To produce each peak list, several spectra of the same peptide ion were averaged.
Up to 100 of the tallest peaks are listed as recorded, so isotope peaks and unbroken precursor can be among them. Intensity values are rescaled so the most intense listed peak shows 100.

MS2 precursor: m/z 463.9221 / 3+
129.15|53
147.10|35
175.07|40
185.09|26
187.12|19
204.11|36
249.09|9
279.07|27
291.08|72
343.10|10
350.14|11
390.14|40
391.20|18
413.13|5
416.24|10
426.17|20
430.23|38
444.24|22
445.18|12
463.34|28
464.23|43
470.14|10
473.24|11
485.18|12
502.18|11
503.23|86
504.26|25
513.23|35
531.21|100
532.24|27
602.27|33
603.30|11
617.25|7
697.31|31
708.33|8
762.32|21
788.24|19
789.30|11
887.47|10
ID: RLSSSPC[Carbamidomethyl]VLVSGK
Assignment confidence: 0.99
Chemical formula: C58H104N18O19S | Calculated monoisotopic mass: 1388.7446 Da | Intensity explained: 68% | Bonds covered: 9 of 12
Annotated peaks: 129.15 a1 or y1-H2O | 147.10 y1 | 204.11 y2 | 291.08 y3 | 390.14 y4 | 426.17 b4-H2O | 430.23 y8^2 | 444.24 b4 or b8^2 | 485.18 y5-H2O | 503.23 y5 | 504.26 y5+i | 513.23 b5-H2O | 531.21 b5 | 532.24 b5+i | 602.27 y6 | 603.30 y6+i | 617.25 y12^2 | 762.32 y7 | 788.24 b7 | 789.30 b7+i | 887.47 b8

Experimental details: The specimen is from Zea mays. Tandem mass spectra were obtained by HCD. MS2 resolution: low (0.5 m/z tolerance).